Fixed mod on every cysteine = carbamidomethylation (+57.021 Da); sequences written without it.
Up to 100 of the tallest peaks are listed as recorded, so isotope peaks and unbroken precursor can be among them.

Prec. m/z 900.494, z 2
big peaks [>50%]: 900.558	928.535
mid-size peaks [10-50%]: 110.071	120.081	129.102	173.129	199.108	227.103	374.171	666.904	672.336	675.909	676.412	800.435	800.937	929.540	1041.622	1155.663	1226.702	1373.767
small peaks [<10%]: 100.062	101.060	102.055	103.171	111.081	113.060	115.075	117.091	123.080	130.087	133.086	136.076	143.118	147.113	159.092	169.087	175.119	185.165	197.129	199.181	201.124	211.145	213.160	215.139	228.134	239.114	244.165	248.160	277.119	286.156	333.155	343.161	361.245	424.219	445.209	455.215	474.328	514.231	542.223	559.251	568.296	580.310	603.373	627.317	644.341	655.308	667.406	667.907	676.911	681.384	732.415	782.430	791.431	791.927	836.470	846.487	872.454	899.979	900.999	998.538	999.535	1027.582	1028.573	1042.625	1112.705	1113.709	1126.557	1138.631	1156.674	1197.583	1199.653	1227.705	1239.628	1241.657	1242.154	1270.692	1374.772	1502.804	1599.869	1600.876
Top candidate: SLPEFANLPVEELITK
P(correct): 0.99
Modifications: none
Elemental formula: C83H134N18O26
Intensity explained: 59%
Backbone bonds with an ion: 13 of 15
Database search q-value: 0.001
Peptide ends: one end was not made by the enzyme
Residues the ladder does not order: S1-L2, P9-V10
Labelled peaks: 102.055 (E immonium) | 120.081 (F immonium) | 129.102 (y1-H2O) | 130.087 (y1-NH3) | 147.113 (y1) | 173.129 (a2) | 197.129 (int. PV) | 199.108 (int. PE-CO) | 201.124 (b2) | 211.145 (int. LP) | 215.139 (int. IT) | 227.103 (int. PE) | 228.134 (int. NL) | 248.160 (y2) | 277.119 (int. EF) | 333.155 (int. FAN) | 361.245 (y3) | 374.171 (int. PEF) | 445.209 (int. PEFA) | 455.215 (int. PVEE) | 474.328 (y4) | 559.251 (int. PEFAN) | 568.296 (int. PVEEL) | 603.373 (y5) | 627.317 (b6-H2O) | 672.336 (int. PEFANL) | 681.384 (int. PVEELI) | 732.415 (y6) | 791.431 (y14-H2O 2+) | 791.927 (y14-NH3 2+) | 800.435 (y14 2+) | 800.937 (y14 2+ 13C) | 872.454 (b8) | 928.535 (y8) | 929.540 (y8 13C) | 1041.622 (y9) | 1042.625 (y9 13C) | 1138.631 (y10-NH3) | 1155.663 (y10) | 1156.674 (y10 13C) | 1226.702 (y11) | 1227.705 (y11 13C) | 1373.767 (y12) | 1374.772 (y12 13C) | 1502.804 (y13) | 1599.869 (y14) | 1600.876 (y14 13C)

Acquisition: The peptides come from proteins digested with trypsin. Instrument: Orbitrap Exploris 480; fragmentation: HCD.